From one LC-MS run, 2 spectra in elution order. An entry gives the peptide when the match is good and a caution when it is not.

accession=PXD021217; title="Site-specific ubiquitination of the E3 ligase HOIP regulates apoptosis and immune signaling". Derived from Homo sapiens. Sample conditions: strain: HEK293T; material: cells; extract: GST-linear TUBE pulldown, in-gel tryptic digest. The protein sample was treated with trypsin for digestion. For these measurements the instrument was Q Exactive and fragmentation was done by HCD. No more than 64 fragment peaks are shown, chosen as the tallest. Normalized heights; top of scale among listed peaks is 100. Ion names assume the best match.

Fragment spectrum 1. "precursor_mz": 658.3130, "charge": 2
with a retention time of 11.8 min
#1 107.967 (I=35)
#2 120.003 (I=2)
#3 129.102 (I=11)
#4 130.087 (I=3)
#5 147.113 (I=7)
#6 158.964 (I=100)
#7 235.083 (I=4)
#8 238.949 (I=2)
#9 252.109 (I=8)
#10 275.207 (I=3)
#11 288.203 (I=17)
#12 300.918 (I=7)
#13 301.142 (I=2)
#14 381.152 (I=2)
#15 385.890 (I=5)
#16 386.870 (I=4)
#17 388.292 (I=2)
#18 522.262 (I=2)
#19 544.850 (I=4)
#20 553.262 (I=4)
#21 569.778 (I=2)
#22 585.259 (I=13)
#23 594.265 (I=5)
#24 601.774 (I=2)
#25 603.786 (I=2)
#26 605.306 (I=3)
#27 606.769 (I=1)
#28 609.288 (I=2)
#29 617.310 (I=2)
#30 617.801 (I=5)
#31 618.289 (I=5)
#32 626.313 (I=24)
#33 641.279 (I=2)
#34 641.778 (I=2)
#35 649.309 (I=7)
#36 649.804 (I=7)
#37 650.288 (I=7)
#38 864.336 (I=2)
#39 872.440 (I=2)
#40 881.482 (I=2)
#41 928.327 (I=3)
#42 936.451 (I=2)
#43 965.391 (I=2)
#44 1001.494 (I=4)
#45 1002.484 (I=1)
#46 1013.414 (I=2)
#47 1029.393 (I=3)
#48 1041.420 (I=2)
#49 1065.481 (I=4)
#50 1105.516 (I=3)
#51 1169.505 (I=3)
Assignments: no assignments
Assignment: no peptide assigned

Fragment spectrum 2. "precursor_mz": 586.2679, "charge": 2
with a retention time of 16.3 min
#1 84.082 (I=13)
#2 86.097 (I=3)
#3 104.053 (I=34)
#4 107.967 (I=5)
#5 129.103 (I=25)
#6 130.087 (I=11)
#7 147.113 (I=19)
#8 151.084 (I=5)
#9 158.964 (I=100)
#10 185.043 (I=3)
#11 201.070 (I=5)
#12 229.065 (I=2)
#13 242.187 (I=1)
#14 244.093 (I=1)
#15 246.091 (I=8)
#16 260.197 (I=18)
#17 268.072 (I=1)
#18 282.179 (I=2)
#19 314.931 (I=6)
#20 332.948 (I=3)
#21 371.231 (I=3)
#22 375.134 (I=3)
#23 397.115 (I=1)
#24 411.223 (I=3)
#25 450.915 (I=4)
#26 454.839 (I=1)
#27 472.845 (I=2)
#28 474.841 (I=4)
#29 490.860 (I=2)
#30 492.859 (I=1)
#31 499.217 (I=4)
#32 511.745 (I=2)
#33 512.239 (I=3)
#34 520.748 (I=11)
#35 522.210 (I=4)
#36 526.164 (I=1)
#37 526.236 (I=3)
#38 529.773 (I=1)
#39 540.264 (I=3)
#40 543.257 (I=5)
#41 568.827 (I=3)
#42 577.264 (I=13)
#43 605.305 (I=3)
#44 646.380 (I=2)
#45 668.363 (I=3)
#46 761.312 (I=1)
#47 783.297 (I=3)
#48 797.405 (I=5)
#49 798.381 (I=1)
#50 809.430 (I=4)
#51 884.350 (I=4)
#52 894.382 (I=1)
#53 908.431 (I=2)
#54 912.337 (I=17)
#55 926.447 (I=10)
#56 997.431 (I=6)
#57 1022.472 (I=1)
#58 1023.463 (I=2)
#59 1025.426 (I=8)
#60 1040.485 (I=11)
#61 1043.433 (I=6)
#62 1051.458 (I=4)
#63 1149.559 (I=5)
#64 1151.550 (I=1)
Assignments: 104.053: M immonium, 129.103: y1-H2O, 147.113: y1, 260.197: y2, 912.337: b7, 84.082: K-NH3 immonium, 577.264: prec-H2O^2, 520.748: y8^2, 130.087: y1-NH3, 1040.485: y8, 926.447: y7, 246.091: b2, 1025.426: b8, 997.431: a8, 797.405: y6, 884.350: a7, 86.097: L/I immonium, 375.134: b3, 783.297: b6, 371.231: y3-H2O, 512.239: y8-NH3^2, 1023.463: y8-NH3, 229.065: b2-NH3, 908.431: y7-H2O, 646.380: y5, 511.745: y8-H2O^2, 526.164: b4, 1022.472: y8-H2O, 244.093: int(NE), 242.187: y2-H2O
Assignment: MNEEKEELK with a sodium ion in place of a proton (+21.982 Da); the site is not settled (90%)
Species: Homo sapiens